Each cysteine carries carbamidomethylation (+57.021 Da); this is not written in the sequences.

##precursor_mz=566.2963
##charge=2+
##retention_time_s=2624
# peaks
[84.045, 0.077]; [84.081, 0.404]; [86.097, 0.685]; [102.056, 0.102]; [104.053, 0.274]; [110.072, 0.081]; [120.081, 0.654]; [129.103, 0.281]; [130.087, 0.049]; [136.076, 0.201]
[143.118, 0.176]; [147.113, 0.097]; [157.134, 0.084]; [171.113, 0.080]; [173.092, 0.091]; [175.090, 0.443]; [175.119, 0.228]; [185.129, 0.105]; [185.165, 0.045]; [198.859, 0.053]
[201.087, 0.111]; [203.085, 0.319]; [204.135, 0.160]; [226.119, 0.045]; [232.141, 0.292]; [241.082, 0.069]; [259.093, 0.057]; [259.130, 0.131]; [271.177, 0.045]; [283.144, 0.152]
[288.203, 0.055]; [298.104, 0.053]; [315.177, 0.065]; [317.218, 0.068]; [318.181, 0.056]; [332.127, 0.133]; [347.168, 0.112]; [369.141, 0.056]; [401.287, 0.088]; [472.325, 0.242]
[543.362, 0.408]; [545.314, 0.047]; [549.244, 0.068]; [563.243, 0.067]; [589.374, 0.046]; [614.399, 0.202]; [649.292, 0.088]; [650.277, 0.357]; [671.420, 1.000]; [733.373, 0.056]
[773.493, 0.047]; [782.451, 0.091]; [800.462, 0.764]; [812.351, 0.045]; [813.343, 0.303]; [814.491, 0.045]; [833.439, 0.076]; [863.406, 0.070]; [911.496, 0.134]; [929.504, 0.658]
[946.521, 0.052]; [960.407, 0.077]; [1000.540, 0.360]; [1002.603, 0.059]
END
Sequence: MAEEGAAALLR (99%)
Modifications: none
Chemical formula: C47H82N14O16S
Error: +2.3 ppm
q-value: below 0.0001
From protein: tRNA dimethylallyltransferase (miaA, A0A0B7GWJ4)
Position in protein: 141-151
Order not fixed by the main ion series: none
Marked peaks: immonium E-H2O 84.045 | immonium L/I 86.097 | immonium E 102.056 | immonium M 104.053 | int(AL-CO) 157.134 | int(AE-CO) 173.092 | a2 175.090 | y1 175.119 | int(AL) 185.129 | int(AE) 201.087 | b2 203.085 | int(EE-H2O) 241.082 | int(EE) 259.093 | y2-NH3 271.177 | y2 288.203 | b3 332.127 | y3 401.287 | y4 472.325 | y5 543.362 | y6 614.399 | y7 671.420 | y8-H2O 782.451 | y8 800.462 | y9-H2O 911.496 | y9 929.504 | y10 1000.540

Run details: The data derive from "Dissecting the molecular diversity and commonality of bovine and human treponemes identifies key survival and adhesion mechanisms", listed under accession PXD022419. Sample conditions: organism: Treponema phagedenis; material: cell pellet. enzyme=trypsin. Source instrument: Q Exactive.